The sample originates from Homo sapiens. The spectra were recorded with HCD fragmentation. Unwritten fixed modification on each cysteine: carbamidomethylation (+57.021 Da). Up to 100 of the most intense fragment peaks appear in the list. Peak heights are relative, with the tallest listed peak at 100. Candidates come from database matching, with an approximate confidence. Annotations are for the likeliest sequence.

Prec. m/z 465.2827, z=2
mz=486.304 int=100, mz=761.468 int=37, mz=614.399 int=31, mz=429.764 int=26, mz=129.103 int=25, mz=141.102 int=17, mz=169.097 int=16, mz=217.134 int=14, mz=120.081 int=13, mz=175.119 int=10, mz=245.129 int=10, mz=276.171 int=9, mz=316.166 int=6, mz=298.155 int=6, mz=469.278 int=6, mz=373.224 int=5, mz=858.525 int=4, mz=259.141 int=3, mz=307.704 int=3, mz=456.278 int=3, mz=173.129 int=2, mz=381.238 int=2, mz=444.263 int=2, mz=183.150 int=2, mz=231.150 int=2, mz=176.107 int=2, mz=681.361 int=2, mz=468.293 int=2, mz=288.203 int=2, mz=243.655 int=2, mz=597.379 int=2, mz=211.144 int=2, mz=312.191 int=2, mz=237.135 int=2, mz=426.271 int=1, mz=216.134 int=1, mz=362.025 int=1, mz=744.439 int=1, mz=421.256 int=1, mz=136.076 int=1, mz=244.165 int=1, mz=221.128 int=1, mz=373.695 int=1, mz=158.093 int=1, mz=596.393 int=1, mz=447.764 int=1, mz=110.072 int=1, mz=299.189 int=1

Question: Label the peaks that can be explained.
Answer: 175.119 y1+, 276.171 y2+, 486.304 y4+, 243.655 y4++, 614.399 y5+, 307.704 y5++, 761.468 y6+, 381.238 y6++, 858.525 y7+, 429.764 y7++, 169.097 b2+, 316.166 b3+, 444.263 b4+, 158.093 y1-NH3+, 259.141 y2-NH3+, 468.293 y4-H2O+, 469.278 y4-NH3+, 596.393 y5-H2O+, 597.379 y5-NH3+, 299.189 y5-NH3++, 744.439 y6-NH3+, 421.256 y7-NH3++, 298.155 b3-H2O+, 141.102 a2+, 456.278 p-H2O++, 183.150 PI-CO internal, 211.144 PI internal, 217.134 PF-CO internal, 245.129 PF internal, 312.191 PIT internal, 373.224 PFK internal, 120.081 Imm-F

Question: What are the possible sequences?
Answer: {"APFKPITR": "99%"}

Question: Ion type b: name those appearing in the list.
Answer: b2, b3 and b4.

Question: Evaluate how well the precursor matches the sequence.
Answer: Theoretical m/z 465.2820; mass error +1.5 ppm.

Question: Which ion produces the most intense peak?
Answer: Peak m/z 486.304 -> y4+: the last 4 residues (PITR), charge 1+.